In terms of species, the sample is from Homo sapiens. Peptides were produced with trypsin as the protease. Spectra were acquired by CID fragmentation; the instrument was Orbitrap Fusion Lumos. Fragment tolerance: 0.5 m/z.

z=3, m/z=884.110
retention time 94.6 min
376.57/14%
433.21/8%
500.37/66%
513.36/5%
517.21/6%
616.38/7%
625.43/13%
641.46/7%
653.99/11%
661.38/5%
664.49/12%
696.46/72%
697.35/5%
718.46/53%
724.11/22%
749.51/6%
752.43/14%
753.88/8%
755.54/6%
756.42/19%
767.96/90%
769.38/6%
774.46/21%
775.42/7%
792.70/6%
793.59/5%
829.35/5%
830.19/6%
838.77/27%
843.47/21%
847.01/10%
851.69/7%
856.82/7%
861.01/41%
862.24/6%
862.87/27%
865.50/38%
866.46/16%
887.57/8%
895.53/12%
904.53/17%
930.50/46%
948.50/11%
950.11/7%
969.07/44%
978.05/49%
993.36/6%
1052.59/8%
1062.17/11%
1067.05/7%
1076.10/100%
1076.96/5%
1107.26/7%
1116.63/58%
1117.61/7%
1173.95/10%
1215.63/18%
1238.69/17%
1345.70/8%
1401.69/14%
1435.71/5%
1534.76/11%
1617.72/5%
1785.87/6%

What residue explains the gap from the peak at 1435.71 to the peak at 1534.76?
The residue mass of valine (V) is 99.07, which matches the gap of 99.05.

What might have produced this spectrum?
[TMT6plex]-AAQHDLPASEGEVWSM[Oxidation]PVPVER
ID confidence: near certain

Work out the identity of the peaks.
696.46: y6 | 843.47: y7 | 930.50: y8 | 1116.63: y9 | 1215.63: y10 | 1401.69: y12 | 1617.72: y14 | 1785.87: y16 | 950.11: y17++ | 752.43: b5 | 376.57: b5++ | 865.50: b6 | 433.21: b6++ | 625.43: b10++ | 653.99: b11++ | 1435.71: b12 | 718.46: b12++ | 1534.76: b13 | 767.96: b13++ | 861.01: b14++ | 904.53: b15++ | 978.05: b16++ | 1173.95: b20++ | 1238.69: b21++ | 895.53: b15-H2O++ | 969.07: b16-H2O++ | 500.37: y4 or b3 | 1076.10: y19++ or b18++ | 697.35: y6 iso1 | 866.46: b6 iso1 | 1117.61: y9 iso1